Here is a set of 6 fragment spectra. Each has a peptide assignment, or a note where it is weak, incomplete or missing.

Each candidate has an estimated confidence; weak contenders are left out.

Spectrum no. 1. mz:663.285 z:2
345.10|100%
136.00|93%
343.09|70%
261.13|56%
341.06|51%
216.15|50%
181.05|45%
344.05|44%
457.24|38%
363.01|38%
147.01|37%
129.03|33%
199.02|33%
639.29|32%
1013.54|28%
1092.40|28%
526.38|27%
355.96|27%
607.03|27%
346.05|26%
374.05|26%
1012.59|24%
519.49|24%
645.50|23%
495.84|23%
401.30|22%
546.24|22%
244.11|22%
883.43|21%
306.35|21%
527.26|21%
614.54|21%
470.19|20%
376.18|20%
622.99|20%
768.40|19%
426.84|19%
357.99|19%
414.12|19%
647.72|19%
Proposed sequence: SQEDEIS[+79.9663]PVNK
Posterior probability: 99%
Modified residues: phosphorylation on S7; Calculated monoisotopic mass: 1324.5548 Da; Intensity explained: 41%; Precursor neutral mass: 1324.555 Da; Residues the ladder does not order: S1-Q2, D4-S7, P8-V9
Marked peaks:
147.01	y1 +K
261.13	y2 +N
457.24	y4 +PV
216.15	b2 +SQ
345.10	b3 +E
129.03	y1-H2O
244.11	y2-NH3
526.38	y5-H3PO4
639.29	y6-H3PO4
768.40	y7-H3PO4
883.43	y8-H3PO4
1012.59	y9-H3PO4
1092.40	y9-H2O
199.02	b2-NH3
614.54	prec-H3PO4++

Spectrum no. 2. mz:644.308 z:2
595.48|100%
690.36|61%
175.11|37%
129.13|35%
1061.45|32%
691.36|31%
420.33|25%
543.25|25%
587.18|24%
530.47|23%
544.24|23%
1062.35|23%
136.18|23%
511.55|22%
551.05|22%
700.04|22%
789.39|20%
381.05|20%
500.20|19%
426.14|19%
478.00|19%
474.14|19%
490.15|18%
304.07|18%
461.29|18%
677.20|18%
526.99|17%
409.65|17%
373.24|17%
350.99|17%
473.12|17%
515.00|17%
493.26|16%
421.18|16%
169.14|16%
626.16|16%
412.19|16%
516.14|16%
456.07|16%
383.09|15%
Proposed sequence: KGTNVFGS[+79.9663]LER
Posterior probability: 98%
Modified residues: phosphorylation on S8; Calculated monoisotopic mass: 1286.6020 Da; Intensity explained: 44%; Precursor neutral mass: 1286.601 Da; Residues the ladder does not order: K1-V5, F6-L9
Marked peaks:
175.11	y1 +R
304.07	y2 +E
500.20	b5
543.25	y5-H3PO4
690.36	y6-H3PO4
789.39	y7-H3PO4
1061.45	y10-H3PO4
169.14	b2-NH3
383.09	b4-H2O
373.24	a4
595.48	prec-H3PO4++
691.36	y6-H3PO4 isotope
1062.35	y10-H3PO4 isotope

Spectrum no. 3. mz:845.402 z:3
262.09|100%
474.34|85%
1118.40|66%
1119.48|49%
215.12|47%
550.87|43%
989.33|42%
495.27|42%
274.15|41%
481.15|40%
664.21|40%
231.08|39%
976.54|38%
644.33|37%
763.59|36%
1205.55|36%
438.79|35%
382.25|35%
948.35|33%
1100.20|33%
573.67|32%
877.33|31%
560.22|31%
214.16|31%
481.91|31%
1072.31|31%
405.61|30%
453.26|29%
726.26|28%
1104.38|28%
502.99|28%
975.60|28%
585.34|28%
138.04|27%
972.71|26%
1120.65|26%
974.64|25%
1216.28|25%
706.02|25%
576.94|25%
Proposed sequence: GSS[+79.9663]PDVHTLLEITEESDAVLVDK
Posterior probability: 75%
Close rivals: GS[+79.9663]SPDVHTLLEITEESDAVLVDK - 15%; GSSPDVHT[+79.9663]LLEITEESDAVLVDK - 10%
Precursor neutral mass: 2533.184 Da
Marked peaks, assuming the first:
262.09	y2 +DK
474.34	y4 +LV
644.33	y6 +AV
975.60	y9 +ESD
1104.38	y10 +E
1205.55	y11 +T
382.25	b8-H3PO4++
438.79	b9-H3PO4++
495.27	b10-H3PO4++
560.22	b11-H3PO4++
972.71	b18-H2O++

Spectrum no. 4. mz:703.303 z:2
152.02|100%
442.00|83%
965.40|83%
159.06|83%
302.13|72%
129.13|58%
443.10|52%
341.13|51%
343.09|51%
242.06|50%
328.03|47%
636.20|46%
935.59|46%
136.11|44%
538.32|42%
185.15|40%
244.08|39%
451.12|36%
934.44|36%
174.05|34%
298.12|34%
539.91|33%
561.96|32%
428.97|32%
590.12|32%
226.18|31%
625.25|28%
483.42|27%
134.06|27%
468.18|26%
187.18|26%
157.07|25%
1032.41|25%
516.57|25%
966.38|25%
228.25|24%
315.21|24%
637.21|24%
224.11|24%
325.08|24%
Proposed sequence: unidentified
Precursor neutral mass: 1404.591 Da

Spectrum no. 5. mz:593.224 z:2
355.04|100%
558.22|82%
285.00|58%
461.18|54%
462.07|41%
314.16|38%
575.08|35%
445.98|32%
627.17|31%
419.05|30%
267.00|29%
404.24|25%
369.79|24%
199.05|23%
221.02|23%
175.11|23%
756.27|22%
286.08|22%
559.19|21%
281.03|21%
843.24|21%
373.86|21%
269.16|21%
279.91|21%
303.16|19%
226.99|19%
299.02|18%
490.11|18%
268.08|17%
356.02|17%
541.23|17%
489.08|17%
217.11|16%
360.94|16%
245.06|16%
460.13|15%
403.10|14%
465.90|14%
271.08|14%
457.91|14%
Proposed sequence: EDSES[+79.9663]PGTQR
Posterior probability: 85%
Close rivals: EDS[+79.9663]ESPGTQR - 15%
Modified residues: phosphorylation on S5; Calculated monoisotopic mass: 1184.4347 Da; Intensity explained: 37%; Precursor neutral mass: 1184.433 Da; Residues the ladder does not order: E1-D2, S3-S5, P6-G7
Marked peaks, assuming the first:
175.11	y1 +R
303.16	y2 +Q
404.24	y3 +T
558.22	y5 +PG
279.91	y5++
245.06	b2 +ED
541.23	y5-NH3
756.27	y7-H3PO4
226.99	b2-H2O
627.17	b6-H3PO4
217.11	a2
314.16	y6-H3PO4++ or b3-H2O
461.18	b4 or y4
559.19	y5 isotope

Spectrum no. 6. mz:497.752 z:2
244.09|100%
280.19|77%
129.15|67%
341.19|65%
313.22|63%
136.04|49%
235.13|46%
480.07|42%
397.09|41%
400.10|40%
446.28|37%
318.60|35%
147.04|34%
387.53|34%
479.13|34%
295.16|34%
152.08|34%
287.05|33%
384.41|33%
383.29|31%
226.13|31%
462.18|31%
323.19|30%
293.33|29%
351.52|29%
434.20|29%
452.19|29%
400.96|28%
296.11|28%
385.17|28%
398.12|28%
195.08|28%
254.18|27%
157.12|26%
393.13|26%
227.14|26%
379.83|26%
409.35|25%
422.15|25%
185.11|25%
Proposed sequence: SGTLKS[+79.9663]PPK
Posterior probability: 85%
Close rivals: S[+79.9663]GTLKSPPK - 10%
Modified residues: phosphorylation on S6; Calculated monoisotopic mass: 993.4896 Da; Intensity explained: 18%; Precursor neutral mass: 993.489 Da; Residues the ladder does not order: S1-S6
Marked peaks, assuming the first:
147.04	y1 +K
244.09	y2 +P
341.19	y3 +P
226.13	y2-H2O
323.19	y3-H2O

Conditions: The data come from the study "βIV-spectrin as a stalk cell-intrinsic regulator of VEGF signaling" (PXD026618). In terms of species, the sample is from Mus musculus. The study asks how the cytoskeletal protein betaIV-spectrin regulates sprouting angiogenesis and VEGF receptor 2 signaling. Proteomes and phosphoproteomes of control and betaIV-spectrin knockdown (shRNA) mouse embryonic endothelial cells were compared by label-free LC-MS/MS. Data acquired on Orbitrap Fusion Lumos. Fragment masses are of low resolution, good to about 0.5 m/z.